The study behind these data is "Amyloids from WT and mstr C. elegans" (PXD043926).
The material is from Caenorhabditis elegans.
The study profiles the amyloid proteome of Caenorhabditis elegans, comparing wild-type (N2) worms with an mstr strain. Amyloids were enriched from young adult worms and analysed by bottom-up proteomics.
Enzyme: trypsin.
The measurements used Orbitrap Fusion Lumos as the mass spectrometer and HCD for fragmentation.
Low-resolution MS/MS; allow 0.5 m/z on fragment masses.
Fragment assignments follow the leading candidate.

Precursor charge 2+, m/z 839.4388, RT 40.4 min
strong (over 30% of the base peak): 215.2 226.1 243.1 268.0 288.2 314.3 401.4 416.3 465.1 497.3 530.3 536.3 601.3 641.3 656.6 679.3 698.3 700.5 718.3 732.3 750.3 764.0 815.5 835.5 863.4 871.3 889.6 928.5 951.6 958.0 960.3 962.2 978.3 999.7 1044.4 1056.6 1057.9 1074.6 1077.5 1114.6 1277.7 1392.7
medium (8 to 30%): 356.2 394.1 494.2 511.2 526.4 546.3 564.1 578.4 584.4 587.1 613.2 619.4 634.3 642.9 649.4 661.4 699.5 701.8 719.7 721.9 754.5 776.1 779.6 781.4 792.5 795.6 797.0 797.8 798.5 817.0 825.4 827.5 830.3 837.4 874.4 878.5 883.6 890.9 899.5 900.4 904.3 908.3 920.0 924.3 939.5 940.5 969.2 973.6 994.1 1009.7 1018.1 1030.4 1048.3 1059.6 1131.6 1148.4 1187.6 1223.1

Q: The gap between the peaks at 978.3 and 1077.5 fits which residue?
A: Delta = 99.2; match: valine (V) (residue mass 99.1).

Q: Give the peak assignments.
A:
288.2 → y3+
416.3 → y4+
530.3 → y5+
601.3 → y6+
700.5 → y7+
815.5 → y8+
928.5 → y9+
465.1 → y9++
999.7 → y10+
1114.6 → y11+
1277.7 → y12+
1392.7 → y13+
215.2 → b2+
679.3 → b6+
750.3 → b7+
863.4 → b8+
978.3 → b9+
1077.5 → b10+
546.3 → b5-H2O+
1059.6 → b10-H2O+
536.3 → a5+
732.3 → b7-H2O+ or y14++

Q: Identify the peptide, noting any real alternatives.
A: LTADYDALDVANKIGV
Chance of being right: 99%

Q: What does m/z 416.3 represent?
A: m/z 416.3: y4+, the last 4 residues (KIGV), charge 1+.

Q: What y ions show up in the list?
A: y3, y4, y5, y6, y7, y8, y9, y10, y11, y12 and y13.

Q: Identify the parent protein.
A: Large ribosomal subunit protein uL23A (rpl-23A.1, P48162), residues 131 to 146.

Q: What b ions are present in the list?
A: b2, b6, b7, b8, b9 and b10.